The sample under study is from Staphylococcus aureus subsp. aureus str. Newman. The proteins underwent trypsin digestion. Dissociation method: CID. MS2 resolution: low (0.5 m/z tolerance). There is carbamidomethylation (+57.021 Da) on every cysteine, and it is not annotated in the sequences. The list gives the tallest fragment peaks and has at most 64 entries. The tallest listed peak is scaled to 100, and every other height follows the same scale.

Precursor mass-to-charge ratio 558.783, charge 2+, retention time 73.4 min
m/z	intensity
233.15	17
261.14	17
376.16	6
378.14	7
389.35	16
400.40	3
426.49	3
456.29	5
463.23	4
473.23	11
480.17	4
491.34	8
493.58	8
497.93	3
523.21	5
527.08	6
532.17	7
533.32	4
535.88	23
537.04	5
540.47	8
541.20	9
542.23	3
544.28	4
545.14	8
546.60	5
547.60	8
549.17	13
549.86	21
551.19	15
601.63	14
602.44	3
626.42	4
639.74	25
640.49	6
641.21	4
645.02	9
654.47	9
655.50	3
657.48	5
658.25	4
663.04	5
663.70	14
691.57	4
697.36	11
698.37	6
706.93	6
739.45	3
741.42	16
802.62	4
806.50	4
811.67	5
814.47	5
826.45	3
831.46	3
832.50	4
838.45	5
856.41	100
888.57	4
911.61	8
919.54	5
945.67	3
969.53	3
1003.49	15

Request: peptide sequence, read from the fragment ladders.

The precursor appears at m/z 558.783 with charge 2+; its neutral mass is 1115.551 Da.

Reading from the C-terminal end, the y series starts at water plus a proton (19.018):
y? 378.14: +359.12 = a gap of unknown composition
y? 491.34: +113.20 = L/I
y? 654.47: +163.13 = Y
y? 741.42: +86.95 = S
y? 856.41: +114.99 = D
y? 1003.49: +147.08 = F
Beyond the last y ion, up to the whole peptide (MH+): 113.07 = L/I

b series, read from the N-terminus, starting from a proton (1.007):
b2 261.14: +260.13 = possibly E + M, or F + L/I, or L/I + M(+15.99), or P + Y (order not shown)
b3 376.16: +115.02 = D
b4 463.23: +87.07 = S
b5 626.42: +163.19 = Y
b6 739.45: +113.03 = L/I
b7 826.45: +87.00 = S
MH+ less water exceeds the last b ion by 272.10, corresponding to a gap of unknown composition

Partial sequence: LFDSYLS{272.10}. L stands for leucine or isoleucine, which have the same mass.

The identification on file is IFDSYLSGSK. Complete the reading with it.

GSK accounts for the 272.10 gap (calc. 272.148).
Peptide mass: 1115.550 Da (calculated).

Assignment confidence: 99%
Fragment matches: [(378.14, "y4"), (491.34, "y5"), (654.47, "y6"), (741.42, "y7"), (856.41, "y8"), (1003.49, "y9"), (261.14, "b2"), (376.16, "b3"), (463.23, "b4"), (626.42, "b5"), (739.45, "b6"), (826.45, "b7"), (473.23, "y5-H2O"), (838.45, "y8-H2O"), (233.15, "a2"), (549.86, "precursor-H2O^2"), (655.50, "y6 iso1")]